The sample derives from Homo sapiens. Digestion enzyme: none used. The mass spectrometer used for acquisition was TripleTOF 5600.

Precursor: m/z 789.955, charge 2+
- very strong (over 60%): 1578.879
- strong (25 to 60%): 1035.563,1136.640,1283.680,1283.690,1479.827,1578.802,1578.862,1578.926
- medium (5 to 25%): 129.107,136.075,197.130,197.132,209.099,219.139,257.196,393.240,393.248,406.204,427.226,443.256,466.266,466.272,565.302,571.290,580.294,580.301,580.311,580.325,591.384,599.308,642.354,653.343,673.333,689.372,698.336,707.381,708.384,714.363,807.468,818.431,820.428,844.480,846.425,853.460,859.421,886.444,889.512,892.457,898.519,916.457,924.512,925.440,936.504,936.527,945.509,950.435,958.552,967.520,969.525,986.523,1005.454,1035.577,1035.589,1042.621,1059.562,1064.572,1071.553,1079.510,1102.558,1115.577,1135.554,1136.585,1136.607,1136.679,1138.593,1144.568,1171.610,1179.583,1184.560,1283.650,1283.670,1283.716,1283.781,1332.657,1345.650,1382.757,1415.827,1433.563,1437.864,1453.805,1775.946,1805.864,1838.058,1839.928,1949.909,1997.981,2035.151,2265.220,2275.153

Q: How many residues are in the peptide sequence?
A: Residues: 14.

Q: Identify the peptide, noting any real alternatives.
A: VPVFTVEVKNYGVK
Est. probability: 99%

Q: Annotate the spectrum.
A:
imm. Y	136.075
b2	197.130
b4	443.256
y4	466.266
y5	580.311
y11++	642.354
y6	708.384
y7	807.468
b8-H2O	853.460
y8	936.504
y9	1035.589
y10	1136.640
y11	1283.690
y12	1382.757
y13	1479.827
precursor	1578.879